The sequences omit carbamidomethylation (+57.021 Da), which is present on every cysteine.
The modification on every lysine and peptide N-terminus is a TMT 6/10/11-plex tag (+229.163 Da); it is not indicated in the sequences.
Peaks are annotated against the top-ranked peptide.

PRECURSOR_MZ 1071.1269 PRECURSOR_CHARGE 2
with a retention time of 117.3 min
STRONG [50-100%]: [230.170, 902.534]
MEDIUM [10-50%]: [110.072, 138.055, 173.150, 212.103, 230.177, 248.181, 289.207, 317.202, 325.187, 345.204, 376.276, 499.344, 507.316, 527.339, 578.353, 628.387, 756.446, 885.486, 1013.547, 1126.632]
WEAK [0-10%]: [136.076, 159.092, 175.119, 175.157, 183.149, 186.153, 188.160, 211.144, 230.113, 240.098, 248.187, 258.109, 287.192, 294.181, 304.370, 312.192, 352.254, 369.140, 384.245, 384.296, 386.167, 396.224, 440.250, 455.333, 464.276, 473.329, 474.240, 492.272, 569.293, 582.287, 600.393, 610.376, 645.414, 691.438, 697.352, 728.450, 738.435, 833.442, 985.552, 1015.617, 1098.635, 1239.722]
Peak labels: 376.276 (y(1)), 507.316 (y(2)), 578.353 (y(3)), 691.438 (y(4)), 902.534 (y(6)), 1015.617 (y(7)), 317.202 (b(1)), 527.339 (b(3)), 628.387 (b(4)), 756.446 (b(5)), 885.486 (b(6)), 1013.547 (b(7)), 1126.632 (b(8)), 1239.722 (b(9)), 610.376 (b(4)-18), 738.435 (b(5)-18), 289.207 (a(1)), 499.344 (a(3)), 600.393 (a(4)), 728.450 (a(5)), 985.552 (a(7)), 1098.635 (a(8)), 183.149 (internal PL-28), 211.144 (internal PL), 212.103 (internal PN), 230.113 (internal TQ), 240.098 (internal QE-18), 258.109 (internal QE), 294.181 (internal PLT-18), 312.192 (internal PLT), 325.187 (internal IPN), 386.167 (internal QEQ), 396.224 (internal PNLA), 440.250 (internal PLTQ), 569.293 (internal PLTQE), 697.352 (internal PLTQEQ), 230.170 (intact tag)
Peptide candidates: {"SPLTQEQLIPNLAMK": "99%"}
Modified residues: only the fixed ones; Monoisotopic mass: 2140.2332 Da; Mass error: +2.8 ppm; Share of listed intensity explained: 76%; Cleavages seen: 12 of 14; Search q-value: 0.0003; From protein: E3 ubiquitin-protein ligase CHIP (STUB1, Q9UNE7); Protein positions: 273-287; Measured neutral mass: 2140.239 Da; Order taken from the database: P2-L3, P10-N11

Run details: Material from Homo sapiens was analysed. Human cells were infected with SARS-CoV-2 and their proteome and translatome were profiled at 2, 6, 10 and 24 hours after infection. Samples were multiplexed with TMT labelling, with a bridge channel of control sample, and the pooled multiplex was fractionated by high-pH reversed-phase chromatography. The digesting enzyme was trypsin. Data were collected with HCD fragmentation on Q Exactive HF.